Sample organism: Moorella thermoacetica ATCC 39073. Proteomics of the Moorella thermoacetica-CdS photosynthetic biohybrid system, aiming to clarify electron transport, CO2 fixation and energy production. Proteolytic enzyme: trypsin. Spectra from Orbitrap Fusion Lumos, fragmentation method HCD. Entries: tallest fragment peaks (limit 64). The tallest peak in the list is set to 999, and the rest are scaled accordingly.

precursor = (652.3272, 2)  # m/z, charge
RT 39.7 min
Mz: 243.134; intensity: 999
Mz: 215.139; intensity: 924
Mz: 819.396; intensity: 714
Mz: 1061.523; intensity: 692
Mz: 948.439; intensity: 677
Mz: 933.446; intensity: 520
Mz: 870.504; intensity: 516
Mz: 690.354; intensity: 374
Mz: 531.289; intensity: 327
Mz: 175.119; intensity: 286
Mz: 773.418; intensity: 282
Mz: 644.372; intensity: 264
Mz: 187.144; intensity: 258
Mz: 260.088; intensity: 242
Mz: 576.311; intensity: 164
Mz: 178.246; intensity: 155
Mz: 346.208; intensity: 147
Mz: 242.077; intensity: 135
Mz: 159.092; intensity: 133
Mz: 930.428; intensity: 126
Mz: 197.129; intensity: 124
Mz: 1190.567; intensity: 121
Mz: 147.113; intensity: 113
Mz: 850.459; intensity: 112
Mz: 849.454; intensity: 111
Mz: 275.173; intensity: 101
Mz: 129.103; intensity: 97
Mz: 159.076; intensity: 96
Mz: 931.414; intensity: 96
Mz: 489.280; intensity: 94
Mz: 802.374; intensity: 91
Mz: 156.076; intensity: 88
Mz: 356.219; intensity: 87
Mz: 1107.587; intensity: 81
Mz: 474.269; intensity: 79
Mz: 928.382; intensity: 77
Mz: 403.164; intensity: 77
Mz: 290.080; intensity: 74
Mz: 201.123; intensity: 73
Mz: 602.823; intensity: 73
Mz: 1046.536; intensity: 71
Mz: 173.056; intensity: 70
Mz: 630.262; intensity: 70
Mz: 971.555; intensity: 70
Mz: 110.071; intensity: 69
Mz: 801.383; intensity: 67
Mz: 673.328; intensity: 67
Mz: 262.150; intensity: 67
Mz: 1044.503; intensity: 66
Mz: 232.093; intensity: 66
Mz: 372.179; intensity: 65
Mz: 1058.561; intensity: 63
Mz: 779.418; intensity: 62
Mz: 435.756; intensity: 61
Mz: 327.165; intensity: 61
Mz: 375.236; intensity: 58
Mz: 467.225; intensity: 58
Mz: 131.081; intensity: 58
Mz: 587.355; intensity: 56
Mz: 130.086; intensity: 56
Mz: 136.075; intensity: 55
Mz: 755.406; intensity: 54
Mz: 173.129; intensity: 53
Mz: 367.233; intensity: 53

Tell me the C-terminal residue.
R = arginine.

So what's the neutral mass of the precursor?
Take the m/z, subtract 1.00728, multiply what remains by 2, and you get 1302.640 Da.

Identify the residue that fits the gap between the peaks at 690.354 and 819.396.
Delta = 129.042; match: glutamate (E) (residue mass 129.043).

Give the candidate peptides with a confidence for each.
LELEENSNSLR, confident

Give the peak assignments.
175.12 is y1 | 375.24 is y3 | 489.28 is y4 | 576.31 is y5 | 690.35 is y6 | 819.40 is y7 | 948.44 is y8 | 1061.52 is y9 | 1190.57 is y10 | 243.13 is b2 | 356.22 is b3 | 673.33 is y6-NH3 | 801.38 is y7-H2O | 802.37 is y7-NH3 | 930.43 is y8-H2O | 931.41 is y8-NH3 | 1044.50 is y9-NH3 | 215.14 is a2 | 173.13 is SL-CO internal | 201.12 is SL internal | 372.18 is ELE internal
Further peaks fit a co-eluting peptide: DGSLC(cam)ELGQAGAK [z=2] - 147.11 is y1 | 173.06 is b2 | 260.09 is b3 | 275.17 is y3 | 346.21 is y4 | 474.27 is y5 | 531.29 is y6 | 644.37 is y7 | 773.42 is y8 | 933.45 is y9 | 1046.54 is y10